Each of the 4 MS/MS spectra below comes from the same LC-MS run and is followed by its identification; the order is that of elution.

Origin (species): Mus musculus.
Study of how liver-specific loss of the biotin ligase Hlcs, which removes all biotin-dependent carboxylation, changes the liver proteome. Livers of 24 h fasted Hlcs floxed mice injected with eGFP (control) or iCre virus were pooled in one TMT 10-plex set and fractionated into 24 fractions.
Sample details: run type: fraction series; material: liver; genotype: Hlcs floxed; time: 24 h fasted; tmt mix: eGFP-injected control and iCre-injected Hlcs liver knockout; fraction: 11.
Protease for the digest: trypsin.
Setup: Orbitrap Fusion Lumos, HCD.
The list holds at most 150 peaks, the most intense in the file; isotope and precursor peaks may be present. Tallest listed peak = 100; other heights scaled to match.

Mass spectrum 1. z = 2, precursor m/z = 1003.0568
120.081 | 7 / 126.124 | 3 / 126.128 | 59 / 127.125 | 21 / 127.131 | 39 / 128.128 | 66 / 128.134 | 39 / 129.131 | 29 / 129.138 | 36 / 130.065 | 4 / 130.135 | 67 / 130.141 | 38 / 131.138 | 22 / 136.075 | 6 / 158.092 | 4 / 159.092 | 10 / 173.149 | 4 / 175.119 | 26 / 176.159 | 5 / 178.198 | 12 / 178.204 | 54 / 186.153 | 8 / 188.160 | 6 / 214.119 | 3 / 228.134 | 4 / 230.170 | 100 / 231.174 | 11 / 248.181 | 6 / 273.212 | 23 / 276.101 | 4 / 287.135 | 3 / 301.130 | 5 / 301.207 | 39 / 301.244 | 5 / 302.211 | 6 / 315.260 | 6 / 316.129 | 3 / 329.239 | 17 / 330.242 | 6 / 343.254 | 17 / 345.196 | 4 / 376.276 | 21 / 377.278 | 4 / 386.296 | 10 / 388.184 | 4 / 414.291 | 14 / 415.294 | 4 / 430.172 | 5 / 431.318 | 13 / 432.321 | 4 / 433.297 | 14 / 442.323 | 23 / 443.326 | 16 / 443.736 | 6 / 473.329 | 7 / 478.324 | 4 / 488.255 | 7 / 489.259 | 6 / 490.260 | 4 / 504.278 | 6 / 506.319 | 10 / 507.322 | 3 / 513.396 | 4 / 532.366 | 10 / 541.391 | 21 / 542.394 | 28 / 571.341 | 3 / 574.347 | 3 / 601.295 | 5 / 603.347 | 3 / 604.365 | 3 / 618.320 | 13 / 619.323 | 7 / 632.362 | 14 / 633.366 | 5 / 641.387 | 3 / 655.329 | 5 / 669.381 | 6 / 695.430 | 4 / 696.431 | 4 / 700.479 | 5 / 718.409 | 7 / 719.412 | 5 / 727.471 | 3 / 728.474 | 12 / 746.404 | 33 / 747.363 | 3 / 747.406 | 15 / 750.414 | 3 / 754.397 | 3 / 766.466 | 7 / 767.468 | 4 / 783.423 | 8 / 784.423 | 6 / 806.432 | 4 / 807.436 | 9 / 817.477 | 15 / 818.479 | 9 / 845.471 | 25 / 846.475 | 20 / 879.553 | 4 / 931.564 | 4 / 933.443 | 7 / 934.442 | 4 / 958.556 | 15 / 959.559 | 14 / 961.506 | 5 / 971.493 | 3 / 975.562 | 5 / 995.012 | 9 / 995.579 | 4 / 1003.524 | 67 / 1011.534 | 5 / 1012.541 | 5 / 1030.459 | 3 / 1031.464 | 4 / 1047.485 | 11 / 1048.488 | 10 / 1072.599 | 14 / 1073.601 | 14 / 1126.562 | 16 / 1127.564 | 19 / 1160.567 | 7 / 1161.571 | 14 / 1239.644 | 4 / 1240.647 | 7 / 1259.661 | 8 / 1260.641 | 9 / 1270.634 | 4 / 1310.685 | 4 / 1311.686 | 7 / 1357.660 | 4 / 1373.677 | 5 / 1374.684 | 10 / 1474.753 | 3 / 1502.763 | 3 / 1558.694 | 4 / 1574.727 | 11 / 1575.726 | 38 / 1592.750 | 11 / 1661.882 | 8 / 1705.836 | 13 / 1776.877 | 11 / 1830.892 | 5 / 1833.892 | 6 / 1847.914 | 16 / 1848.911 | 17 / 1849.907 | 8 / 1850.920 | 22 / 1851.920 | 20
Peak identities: {"230.170": "whole tag", "130.135": "reporter ion", "128.128": "reporter ion", "126.128": "reporter ion", "127.131": "reporter ion", "128.134": "reporter ion", "130.141": "reporter ion", "129.138": "reporter ion", "129.131": "reporter ion", "131.138": "reporter ion", "376.276": "y1+", "127.125": "reporter ion", "1127.564": "b7+ isotope", "343.254": "b1+", "1126.562": "b7+", "433.297": "y2+", "231.174": "whole tag isotope", "506.319": "b2+", "532.366": "y3+", "783.423": "b4+", "766.466": "y5+", "315.260": "a1+", "136.075": "imm. Y", "784.423": "b4+ isotope", "669.381": "b3+", "1011.534": "b6+", "1012.541": "b6+ isotope", "695.430": "y4+", "879.553": "y6+", "1239.644": "b8+", "478.324": "a2+", "1310.685": "b9+", "767.468": "y5+ isotope", "377.278": "y1+ isotope", "696.431": "y4+ isotope", "641.387": "a3+", "507.322": "b2+ isotope", "126.124": "reporter ion"}
Proposed peptide: [TMT6plex]-LYYNLDDIAYVGK[TMT6plex] (0.90)
Matched intensity: 39%; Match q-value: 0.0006; Source protein: Lipoamide acyltransferase component of branched-chain alpha-keto acid dehydrogenase complex, mitochondrial (Dbt, P53395)

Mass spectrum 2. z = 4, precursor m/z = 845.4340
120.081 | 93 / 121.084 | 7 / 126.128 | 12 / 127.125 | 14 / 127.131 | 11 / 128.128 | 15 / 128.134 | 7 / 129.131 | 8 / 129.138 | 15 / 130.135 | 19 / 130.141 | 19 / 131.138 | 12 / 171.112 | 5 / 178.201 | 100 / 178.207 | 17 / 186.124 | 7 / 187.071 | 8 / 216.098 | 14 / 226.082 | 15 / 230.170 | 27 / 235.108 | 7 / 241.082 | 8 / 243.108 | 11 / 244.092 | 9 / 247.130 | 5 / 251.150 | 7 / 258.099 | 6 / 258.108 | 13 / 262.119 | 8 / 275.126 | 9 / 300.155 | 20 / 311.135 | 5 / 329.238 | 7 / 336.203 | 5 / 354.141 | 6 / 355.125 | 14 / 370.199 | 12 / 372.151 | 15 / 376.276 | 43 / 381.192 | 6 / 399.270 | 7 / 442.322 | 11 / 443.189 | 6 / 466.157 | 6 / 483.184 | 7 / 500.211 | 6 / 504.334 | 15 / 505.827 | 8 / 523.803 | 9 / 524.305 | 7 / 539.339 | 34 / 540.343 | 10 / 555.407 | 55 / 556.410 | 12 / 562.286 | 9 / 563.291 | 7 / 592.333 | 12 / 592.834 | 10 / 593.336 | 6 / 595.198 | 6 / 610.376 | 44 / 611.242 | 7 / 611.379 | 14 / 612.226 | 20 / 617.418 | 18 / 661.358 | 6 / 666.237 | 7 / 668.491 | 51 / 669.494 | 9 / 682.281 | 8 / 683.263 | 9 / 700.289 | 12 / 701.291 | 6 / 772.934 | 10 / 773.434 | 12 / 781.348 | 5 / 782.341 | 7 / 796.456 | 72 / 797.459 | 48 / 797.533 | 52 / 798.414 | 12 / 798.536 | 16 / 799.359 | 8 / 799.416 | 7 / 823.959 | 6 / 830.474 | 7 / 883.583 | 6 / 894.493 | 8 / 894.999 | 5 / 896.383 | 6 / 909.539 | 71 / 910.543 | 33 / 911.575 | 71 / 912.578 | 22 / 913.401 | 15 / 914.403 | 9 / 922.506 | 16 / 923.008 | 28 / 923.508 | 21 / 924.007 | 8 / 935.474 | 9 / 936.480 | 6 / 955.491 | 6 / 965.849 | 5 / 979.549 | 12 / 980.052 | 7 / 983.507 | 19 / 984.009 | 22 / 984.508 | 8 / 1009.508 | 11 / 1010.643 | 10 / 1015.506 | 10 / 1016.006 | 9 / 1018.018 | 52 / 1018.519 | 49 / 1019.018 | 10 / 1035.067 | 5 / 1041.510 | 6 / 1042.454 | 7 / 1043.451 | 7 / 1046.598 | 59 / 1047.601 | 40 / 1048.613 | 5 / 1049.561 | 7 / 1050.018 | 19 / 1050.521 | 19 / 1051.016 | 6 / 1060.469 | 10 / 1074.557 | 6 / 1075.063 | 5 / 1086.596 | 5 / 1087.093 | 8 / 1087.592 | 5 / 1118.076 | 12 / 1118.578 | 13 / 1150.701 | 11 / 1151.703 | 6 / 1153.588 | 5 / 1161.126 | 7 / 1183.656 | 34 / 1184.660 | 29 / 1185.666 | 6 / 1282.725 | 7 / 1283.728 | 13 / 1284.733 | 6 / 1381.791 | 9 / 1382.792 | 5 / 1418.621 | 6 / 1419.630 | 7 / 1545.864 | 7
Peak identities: {"120.081": "imm. F", "796.456": "y4+", "909.539": "y5+", "1046.598": "y6+", "797.459": "y4+ isotope", "610.376": "y3+", "376.276": "y1+", "1047.601": "y6+ isotope", "539.339": "y2+", "1183.656": "y7+", "910.543": "y5+ isotope", "1184.660": "y7+ isotope", "923.008": "y13++ isotope", "230.170": "whole tag", "923.508": "y13++ 2nd isotope", "612.226": "b5-NH3+", "300.155": "int EAV", "130.135": "reporter ion", "130.141": "reporter ion", "922.506": "y13++", "226.082": "int EN-H2O", "913.401": "b9+", "128.128": "reporter ion", "129.138": "reporter ion", "372.151": "b3+", "355.125": "b3-NH3+", "127.125": "reporter ion", "611.379": "y3+ isotope", "216.098": "int SQ", "258.108": "b2+", "700.289": "b6+", "126.128": "reporter ion", "773.434": "y10++ isotope", "131.138": "reporter ion", "592.333": "y7++", "243.108": "int NQ", "127.131": "reporter ion", "592.834": "y7++ isotope", "1060.469": "b10+", "540.343": "y2+ isotope", "772.934": "y10++", "244.092": "int EN", "523.803": "y6++", "914.403": "b9+ isotope", "683.263": "b6-NH3+", "1381.791": "y9+", "275.126": "int HH", "187.071": "int GE", "799.359": "b7+", "1087.093": "y16++ isotope", "241.082": "b2-NH3+", "129.131": "reporter ion", "924.007": "y13++ 3rd isotope", "262.119": "int GGF", "682.281": "b6-H2O+", "1282.725": "y8+", "235.108": "int FS", "524.305": "y6++ isotope", "611.242": "b5-H2O+", "483.184": "b4-NH3+", "1043.451": "b10-NH3+", "128.134": "reporter ion", "251.150": "int HL", "121.084": "imm. F isotope", "1042.454": "b10-H2O+", "354.141": "b3-H2O+", "701.291": "b6+ isotope", "443.189": "int NQEA", "500.211": "b4+", "1185.666": "y7+ 2nd isotope", "593.336": "y7++ 2nd isotope", "1048.613": "y6+ 2nd isotope", "1086.596": "y16++", "247.130": "int HH-CO", "1087.592": "y16++ 2nd isotope", "171.112": "int AV", "781.348": "b7-H2O+", "1382.792": "y9+ isotope", "336.203": "int VVH"}
Proposed peptide: QENQEAVGGFFSQIGELYVVHHLWAYK[TMT6plex] (0.99)
Matched intensity: 56%; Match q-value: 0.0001; Source protein: Protein NipSnap homolog 1 (Nipsnap1, O55125)

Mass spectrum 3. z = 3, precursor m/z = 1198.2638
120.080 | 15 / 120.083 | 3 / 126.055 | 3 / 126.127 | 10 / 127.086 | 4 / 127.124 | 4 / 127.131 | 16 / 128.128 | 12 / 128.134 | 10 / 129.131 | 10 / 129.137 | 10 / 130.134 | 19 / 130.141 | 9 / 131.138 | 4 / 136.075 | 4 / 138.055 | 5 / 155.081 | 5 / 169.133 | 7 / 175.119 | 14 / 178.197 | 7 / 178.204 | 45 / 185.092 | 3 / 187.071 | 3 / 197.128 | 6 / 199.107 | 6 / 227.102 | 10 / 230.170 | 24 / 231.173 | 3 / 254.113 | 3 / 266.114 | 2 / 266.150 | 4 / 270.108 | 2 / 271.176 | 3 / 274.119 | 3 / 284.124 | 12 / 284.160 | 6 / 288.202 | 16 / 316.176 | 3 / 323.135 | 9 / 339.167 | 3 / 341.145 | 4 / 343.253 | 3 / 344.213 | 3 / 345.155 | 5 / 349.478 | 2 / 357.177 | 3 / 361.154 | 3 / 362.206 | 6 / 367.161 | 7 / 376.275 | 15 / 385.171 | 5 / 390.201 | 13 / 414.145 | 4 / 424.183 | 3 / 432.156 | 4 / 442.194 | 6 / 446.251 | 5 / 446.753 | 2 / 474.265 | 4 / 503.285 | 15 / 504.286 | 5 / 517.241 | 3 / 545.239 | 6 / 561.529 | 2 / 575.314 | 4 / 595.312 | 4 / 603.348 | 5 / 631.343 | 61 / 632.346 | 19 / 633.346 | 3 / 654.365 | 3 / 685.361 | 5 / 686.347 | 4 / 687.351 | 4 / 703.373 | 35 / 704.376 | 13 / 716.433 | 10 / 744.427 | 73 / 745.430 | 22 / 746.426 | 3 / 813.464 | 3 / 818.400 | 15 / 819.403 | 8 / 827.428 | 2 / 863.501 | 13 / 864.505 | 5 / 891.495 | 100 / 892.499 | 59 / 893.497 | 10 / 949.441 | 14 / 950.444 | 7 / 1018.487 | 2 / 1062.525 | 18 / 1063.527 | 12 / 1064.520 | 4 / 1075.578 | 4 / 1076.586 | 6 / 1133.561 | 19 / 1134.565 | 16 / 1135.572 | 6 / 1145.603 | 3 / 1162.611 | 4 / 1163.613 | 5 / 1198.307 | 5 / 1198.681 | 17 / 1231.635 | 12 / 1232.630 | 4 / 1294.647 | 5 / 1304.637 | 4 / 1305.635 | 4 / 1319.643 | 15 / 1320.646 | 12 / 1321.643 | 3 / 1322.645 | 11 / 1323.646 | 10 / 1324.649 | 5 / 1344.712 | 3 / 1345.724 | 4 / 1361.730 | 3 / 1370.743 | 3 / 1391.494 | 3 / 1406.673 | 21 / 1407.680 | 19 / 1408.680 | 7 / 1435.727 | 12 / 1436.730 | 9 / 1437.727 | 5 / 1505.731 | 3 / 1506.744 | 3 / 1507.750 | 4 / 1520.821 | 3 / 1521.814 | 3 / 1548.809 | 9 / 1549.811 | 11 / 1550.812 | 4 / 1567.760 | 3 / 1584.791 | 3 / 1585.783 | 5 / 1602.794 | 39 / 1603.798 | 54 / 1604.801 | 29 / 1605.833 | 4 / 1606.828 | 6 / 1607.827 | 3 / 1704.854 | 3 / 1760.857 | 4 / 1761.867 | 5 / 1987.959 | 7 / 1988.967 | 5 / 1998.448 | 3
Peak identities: {"891.495": "b5+", "744.427": "b4+", "631.343": "b3+", "892.499": "b5+ isotope", "1603.798": "y14+ isotope", "1602.794": "y14+", "703.373": "y6+", "1604.801": "y14+ 2nd isotope", "230.170": "whole tag", "745.430": "b4+ isotope", "1406.673": "y12+", "632.346": "b3+ isotope", "1133.561": "y10+", "130.134": "reporter ion", "1407.680": "y12+ isotope", "1062.525": "y9+", "127.131": "reporter ion", "288.202": "y2+", "1134.565": "y10+ isotope", "503.285": "b2+", "818.400": "y7+", "1319.643": "y11+", "120.080": "imm. F", "175.119": "y1+", "949.441": "y8+", "390.201": "b1+", "704.376": "y6+ isotope", "863.501": "a5+", "1320.646": "y11+ isotope", "1063.527": "y9+ isotope", "128.128": "reporter ion", "284.124": "int GPE", "1435.727": "b10+", "1322.645": "b9+", "1549.811": "b11+ isotope", "1323.646": "b9+ isotope", "893.497": "b5+ 2nd isotope", "128.134": "reporter ion", "126.127": "reporter ion", "227.102": "int PE", "129.131": "reporter ion", "716.433": "a4+", "129.137": "reporter ion", "1548.809": "b11+", "130.141": "reporter ion", "1436.730": "b10+ isotope", "819.403": "y7+ isotope", "950.444": "y8+ isotope", "1408.680": "y12+ 2nd isotope", "169.133": "int PV-CO", "197.128": "int PV", "1076.586": "b7+ isotope", "199.107": "int TP", "362.206": "a1+", "1135.572": "y10+ 2nd isotope", "545.239": "int PSSC[Carbamidomethyl]L", "1606.828": "b12+ isotope", "284.160": "int PVS", "603.348": "a3+", "345.155": "int SWA", "155.081": "int GP", "1761.867": "y16+ isotope", "1585.783": "y14-H2O+ isotope", "1294.647": "a9+", "864.505": "a5+ isotope", "685.361": "y6-H2O+", "1324.649": "b9+ 2nd isotope", "1437.727": "b10+ 2nd isotope", "385.171": "int PEGT", "504.286": "b2+ isotope", "1163.613": "b8+ isotope", "1162.611": "b8+", "474.265": "y4+", "575.314": "y5+", "131.138": "reporter ion", "127.124": "reporter ion", "1605.833": "b12+", "1507.750": "y13+ 2nd isotope", "1075.578": "b7+", "686.347": "y6-NH3+", "1305.635": "b9-H2O+ isotope", "341.145": "int GPEG", "1550.812": "b11+ 2nd isotope", "127.086": "int GP-CO", "1760.857": "y16+", "266.150": "int PVS-H2O", "1304.637": "b9-H2O+", "687.351": "y6-NH3+ isotope", "432.156": "int PSSC[Carbamidomethyl]", "1506.744": "y13+ isotope", "1321.643": "y11+ 2nd isotope", "1520.821": "a11+", "654.365": "int PVSWAL", "361.154": "int SC[Carbamidomethyl]L", "1505.731": "y13+", "1584.791": "y14-H2O+", "271.176": "y2-NH3+", "274.119": "int C[Carbamidomethyl]L", "231.173": "whole tag isotope", "185.092": "int PS", "187.071": "int EG", "1521.814": "a11+ isotope", "1607.827": "b12+ 2nd isotope", "633.346": "b3+ 2nd isotope", "266.114": "int GPE-H2O"}
Proposed peptide: [TMT6plex]-C[Carbamidomethyl]IQIFPSSC[Carbamidomethyl]LLGPEGTPVSWALMDQTGEIR via the M+1 peak (0.99)
Matched intensity: 84%; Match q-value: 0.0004; Source protein: Glycine N-acyltransferase-like protein (Gm4952, Q5FW57)

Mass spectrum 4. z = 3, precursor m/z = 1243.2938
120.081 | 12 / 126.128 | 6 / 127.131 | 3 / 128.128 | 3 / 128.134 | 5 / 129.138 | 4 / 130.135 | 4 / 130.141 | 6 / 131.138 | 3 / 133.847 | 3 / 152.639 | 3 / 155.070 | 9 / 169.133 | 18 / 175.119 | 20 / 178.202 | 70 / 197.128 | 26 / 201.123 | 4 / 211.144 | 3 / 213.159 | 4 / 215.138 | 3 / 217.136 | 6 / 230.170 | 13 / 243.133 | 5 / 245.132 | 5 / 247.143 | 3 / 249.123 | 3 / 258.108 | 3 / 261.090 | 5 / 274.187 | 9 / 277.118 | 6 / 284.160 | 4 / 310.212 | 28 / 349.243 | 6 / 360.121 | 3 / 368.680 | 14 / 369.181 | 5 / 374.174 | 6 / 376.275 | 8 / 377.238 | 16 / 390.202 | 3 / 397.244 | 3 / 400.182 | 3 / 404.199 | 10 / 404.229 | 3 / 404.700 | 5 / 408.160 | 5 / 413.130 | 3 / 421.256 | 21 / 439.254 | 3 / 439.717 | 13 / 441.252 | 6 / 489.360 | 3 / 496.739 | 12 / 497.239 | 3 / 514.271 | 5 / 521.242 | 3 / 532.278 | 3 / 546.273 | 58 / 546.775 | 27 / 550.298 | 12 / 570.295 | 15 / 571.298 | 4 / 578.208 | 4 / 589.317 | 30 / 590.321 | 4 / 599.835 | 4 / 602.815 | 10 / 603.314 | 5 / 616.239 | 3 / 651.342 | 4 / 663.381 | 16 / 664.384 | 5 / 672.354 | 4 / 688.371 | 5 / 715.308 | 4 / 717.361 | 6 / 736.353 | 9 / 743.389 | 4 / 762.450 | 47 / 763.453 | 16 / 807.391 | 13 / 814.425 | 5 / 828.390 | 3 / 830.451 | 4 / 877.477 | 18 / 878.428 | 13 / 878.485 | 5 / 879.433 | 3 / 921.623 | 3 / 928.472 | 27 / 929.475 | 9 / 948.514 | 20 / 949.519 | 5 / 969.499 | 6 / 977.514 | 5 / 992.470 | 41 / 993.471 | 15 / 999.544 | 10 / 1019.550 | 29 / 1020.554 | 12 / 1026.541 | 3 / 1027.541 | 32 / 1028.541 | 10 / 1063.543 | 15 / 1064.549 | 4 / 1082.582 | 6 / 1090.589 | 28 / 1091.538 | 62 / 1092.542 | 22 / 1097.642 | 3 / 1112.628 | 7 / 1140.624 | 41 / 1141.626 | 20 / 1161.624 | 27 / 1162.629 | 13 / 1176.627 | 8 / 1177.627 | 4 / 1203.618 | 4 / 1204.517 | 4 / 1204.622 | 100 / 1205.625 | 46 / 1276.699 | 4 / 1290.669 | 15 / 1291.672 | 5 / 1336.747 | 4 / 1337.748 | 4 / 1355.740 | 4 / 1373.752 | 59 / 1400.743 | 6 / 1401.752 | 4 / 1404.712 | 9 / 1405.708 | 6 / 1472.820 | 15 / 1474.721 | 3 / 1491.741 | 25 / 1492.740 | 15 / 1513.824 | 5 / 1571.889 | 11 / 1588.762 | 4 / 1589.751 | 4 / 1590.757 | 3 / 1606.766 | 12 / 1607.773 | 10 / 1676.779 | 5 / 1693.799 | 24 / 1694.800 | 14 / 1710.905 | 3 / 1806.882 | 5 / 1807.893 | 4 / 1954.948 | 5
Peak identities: {"1204.622": "b9+", "1091.538": "b8+", "762.450": "y6+", "1205.625": "b9+ isotope", "992.470": "b7+", "1140.624": "b9-CH4SO+", "1027.541": "b8-CH4SO+", "589.317": "b3+", "1019.550": "y9+", "310.212": "int VIP", "1090.589": "y10+", "928.472": "b7-CH4SO+", "1161.624": "y11+", "197.128": "int PV", "1491.741": "y14+", "1693.799": "y16+", "1092.542": "b8+ isotope", "421.256": "y3+", "175.119": "y1+", "1141.626": "b9-CH4SO+ isotope", "948.514": "y8+", "169.133": "int PV-CO", "877.477": "y7+", "763.453": "y6+ isotope", "663.381": "y5+", "377.238": "b1+", "570.295": "int PVLME", "1063.543": "a8+", "993.471": "b7+ isotope", "1290.669": "y12+", "1492.740": "y14+ isotope", "1694.800": "y16+ isotope", "878.428": "b6+", "807.391": "b5+", "1162.629": "y11+ isotope", "230.170": "whole tag", "550.298": "y4+", "1606.766": "y15+", "120.081": "imm. F", "1020.554": "y9+ isotope", "1028.541": "b8-CH4SO+ isotope", "1607.773": "y15+ isotope", "929.475": "b7-CH4SO+ isotope", "274.187": "y2+", "1404.712": "y13+", "736.353": "b4+", "1176.627": "a9+", "277.118": "int EF", "217.136": "int LM-CO", "349.243": "a1+", "130.141": "reporter ion", "1400.743": "b11+", "441.252": "int PVLM", "374.174": "int LME", "1405.708": "y13+ isotope", "717.361": "int PVLMEF", "126.128": "reporter ion", "1291.672": "y12+ isotope", "408.160": "int MEF", "243.133": "int LE", "128.134": "reporter ion", "245.132": "int LM", "949.519": "y8+ isotope", "878.485": "y7+ isotope", "1513.824": "b12+", "261.090": "int ME", "664.384": "y5+ isotope", "814.425": "b6-CH4SO+", "1676.779": "y16-NH3+", "1806.882": "y17+", "1064.549": "a8+ isotope", "1807.893": "y17+ isotope", "1336.747": "b11-CH4SO+", "213.159": "int VI", "1177.627": "a9+ isotope", "571.298": "int PVLME isotope", "1401.752": "b11+ isotope", "129.138": "reporter ion", "130.135": "reporter ion", "743.389": "b5-CH4SO+", "201.123": "int LS", "590.321": "b3+ isotope", "1588.762": "y15-H2O+", "672.354": "b4-CH4SO+", "1337.748": "b11-CH4SO+ isotope", "127.131": "reporter ion", "360.121": "int PDM[Oxidation]", "128.128": "reporter ion", "879.433": "b6+ isotope", "616.239": "int PDM[Oxidation]AAN", "1474.721": "y14-NH3+", "521.242": "int LMEF", "131.138": "reporter ion", "390.202": "int EFL", "247.143": "int FV", "211.144": "int IP", "249.123": "int EF-CO", "258.108": "int AAD", "215.138": "int LE-CO", "404.229": "y3-NH3+"}
Proposed peptide: [TMT6plex]-FPDM[Oxidation]AANVIPVLMEFLSDSNEAAAADVLEFVR via the M+1 peak (0.99)
Matched intensity: 73%; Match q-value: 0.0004; Source protein: Coatomer subunit beta (Copb1, Q9JIF7)